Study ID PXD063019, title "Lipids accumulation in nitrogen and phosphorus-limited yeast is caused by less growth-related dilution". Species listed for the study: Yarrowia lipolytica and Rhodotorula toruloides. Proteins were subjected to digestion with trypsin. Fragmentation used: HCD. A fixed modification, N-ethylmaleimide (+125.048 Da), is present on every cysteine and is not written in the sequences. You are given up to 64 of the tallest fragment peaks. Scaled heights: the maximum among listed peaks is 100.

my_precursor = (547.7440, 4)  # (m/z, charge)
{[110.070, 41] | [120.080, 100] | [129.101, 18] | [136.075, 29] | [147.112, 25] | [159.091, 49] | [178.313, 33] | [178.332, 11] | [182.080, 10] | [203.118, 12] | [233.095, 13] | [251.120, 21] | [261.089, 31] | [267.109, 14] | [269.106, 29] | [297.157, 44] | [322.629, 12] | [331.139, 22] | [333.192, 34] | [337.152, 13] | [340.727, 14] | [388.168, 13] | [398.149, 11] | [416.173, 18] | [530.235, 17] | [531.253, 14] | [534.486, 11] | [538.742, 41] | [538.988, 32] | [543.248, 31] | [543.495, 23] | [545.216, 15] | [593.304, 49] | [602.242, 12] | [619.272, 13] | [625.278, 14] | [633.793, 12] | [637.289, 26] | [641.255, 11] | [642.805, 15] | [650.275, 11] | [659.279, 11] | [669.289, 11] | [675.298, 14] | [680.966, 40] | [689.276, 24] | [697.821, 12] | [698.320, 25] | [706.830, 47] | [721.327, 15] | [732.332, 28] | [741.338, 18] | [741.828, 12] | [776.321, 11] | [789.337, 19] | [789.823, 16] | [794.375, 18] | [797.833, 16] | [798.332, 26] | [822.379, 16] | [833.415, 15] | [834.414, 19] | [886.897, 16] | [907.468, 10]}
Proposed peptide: FMHEGSSQQ(-17.03)EHLSNPYWK, 0.65; FMHEGSSQ(-17.03)QEHLSNPYWK, 0.10
The peaks do not settle the modification site.
Peak identities (first sequence): y1 147.112 | y2 333.192 | y4 593.304 | y4++ 297.157 | y6 794.375 | y7 907.468 | y10++ 642.805 | y11++ 706.830 | y14++ 822.379 | y15++ 886.897 | y16+++ 637.289 | y17+++ 680.966 | b3 416.173 | b4 545.216 | b5 602.242 | b6 689.276 | b11++ 641.255 | b14++ 798.332 | b16+++ 619.272 | y1-H2O 129.101 | y10-H2O++ 633.793 | y11-H2O++ 697.821 | y11-NH3++ 698.320 | y12-H2O++ 741.338 | y12-NH3++ 741.828 | b14-H2O++ 789.337 | b14-NH3++ 789.823 | a2 251.120 | precursor-H2O++++ 543.248 | precursor-NH3++++ 543.495 | internal HE 267.109 | internal MH 269.106 | internal MHE 398.149 | imm. H 110.070 | imm. F 120.080 | imm. Y 136.075 | imm. W 159.091